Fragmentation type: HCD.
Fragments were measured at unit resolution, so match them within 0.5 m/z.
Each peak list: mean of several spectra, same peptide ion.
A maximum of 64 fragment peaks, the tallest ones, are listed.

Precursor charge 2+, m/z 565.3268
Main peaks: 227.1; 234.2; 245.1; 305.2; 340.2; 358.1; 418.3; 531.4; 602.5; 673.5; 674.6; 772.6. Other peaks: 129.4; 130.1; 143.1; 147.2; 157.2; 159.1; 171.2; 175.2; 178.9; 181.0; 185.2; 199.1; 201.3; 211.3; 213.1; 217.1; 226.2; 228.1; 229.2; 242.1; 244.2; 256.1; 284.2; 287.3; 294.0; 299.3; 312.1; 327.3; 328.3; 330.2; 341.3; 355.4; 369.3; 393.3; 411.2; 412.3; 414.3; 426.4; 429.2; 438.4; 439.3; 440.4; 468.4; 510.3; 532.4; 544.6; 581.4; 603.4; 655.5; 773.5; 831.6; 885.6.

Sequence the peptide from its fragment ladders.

The precursor ion at m/z 565.3268 carries charge 2+, so its neutral mass is 1128.639 Da.

y ladder as read from the C-terminus, with water plus a proton (19.018) as the base:
y1 147.2: +128.2 = K/Q
y2 234.2: +87.0 = S
y3 305.2: +71.0 = A
y4 418.3: +113.1 = L/I
y5 531.4: +113.1 = L/I
y6 602.5: +71.1 = A
y7 673.5: +71.0 = A
y8 772.6: +99.1 = V
y9 885.6: +113.0 = L/I
Mass difference, last y ion to MH+: 244.0 = a gap consistent with D + E, or F + P, or L/I + M, or M(+15.99) + P

b ions in order from the N-terminus, measured from a proton (1.007):
b2 245.1: +244.1 = a gap consistent with D + E, or F + P, or L/I + M, or M(+15.99) + P
b3 358.1: +113.0 = L/I

From these steps alone: [244.1 Da]LVAALLAS(K/Q). L is written for L/I.

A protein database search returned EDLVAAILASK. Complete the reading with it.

The gap of 244.1 is ED, calculated 244.070.
Total: 1128.639 Da calculated, 1128.639 Da from the precursor.

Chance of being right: 99%
Annotated peaks: y1-NH3+ at 130.1, y1+ at 147.2, a2+ or y2-NH3+ at 217.1, b2-H2O+ at 227.1, y2+ at 234.2, b2+ at 245.1, y3-H2O+ at 287.3, y3+ at 305.2, a3+ at 330.2, b3-H2O+ at 340.2, b3+ at 358.1, y4+ at 418.3, a4+ at 429.2, b4-H2O+ at 439.3, b5-H2O+ at 510.3, y5+ at 531.4, y5+ isotope at 532.4, b6-H2O+ at 581.4, y6+ at 602.5, y6+ isotope at 603.4, y7-H2O+ at 655.5, y7+ at 673.5, y7+ isotope at 674.6, y8+ at 772.6, y8+ isotope at 773.5, y9+ at 885.6